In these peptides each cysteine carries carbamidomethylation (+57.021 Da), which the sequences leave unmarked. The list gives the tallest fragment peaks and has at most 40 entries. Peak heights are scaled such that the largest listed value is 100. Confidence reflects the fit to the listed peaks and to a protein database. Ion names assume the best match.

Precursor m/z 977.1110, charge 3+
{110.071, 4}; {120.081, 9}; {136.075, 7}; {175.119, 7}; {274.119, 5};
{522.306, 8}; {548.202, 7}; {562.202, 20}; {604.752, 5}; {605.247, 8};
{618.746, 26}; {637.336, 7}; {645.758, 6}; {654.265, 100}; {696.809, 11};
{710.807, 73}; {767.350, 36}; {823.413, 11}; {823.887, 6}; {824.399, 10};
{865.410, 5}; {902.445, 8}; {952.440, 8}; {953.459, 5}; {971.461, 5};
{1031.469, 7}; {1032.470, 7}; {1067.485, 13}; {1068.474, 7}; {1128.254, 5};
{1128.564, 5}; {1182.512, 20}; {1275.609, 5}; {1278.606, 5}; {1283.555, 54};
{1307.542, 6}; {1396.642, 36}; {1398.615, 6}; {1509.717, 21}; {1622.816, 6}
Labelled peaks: 175.12 is y1, 522.31 is y4, 637.34 is y5, 823.41 is y6, 952.44 is y7, 1067.49 is y8, 1182.51 is y9, 1283.56 is y10, 1396.64 is y11, 1509.72 is y12, 1622.82 is y13, 562.20 is b9^2, 618.75 is b10^2, 1307.54 is b11, 654.27 is b11^2, 710.81 is b12^2, 767.35 is b13^2, 823.89 is b14^2, 645.76 is b11-NH3^2, 865.41 is b15-H2O^2, 274.12 is a2, 110.07 is immonium H, 120.08 is immonium F
Assignment: DWCNGHESHLAILITDDEWDFVTR
Posterior probability: 0.99
Modifications: only the fixed ones; Chemical formula: C129H185N35O42S; Calculated monoisotopic mass: 2928.3137 Da; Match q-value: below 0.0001; Observed mass: 2928.311 Da

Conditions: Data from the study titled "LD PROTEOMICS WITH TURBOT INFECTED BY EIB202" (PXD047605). Biological source: Scophthalmus maximus. Digest: trypsin. Acquisition details: instrument Q Exactive HF, fragmentation HCD.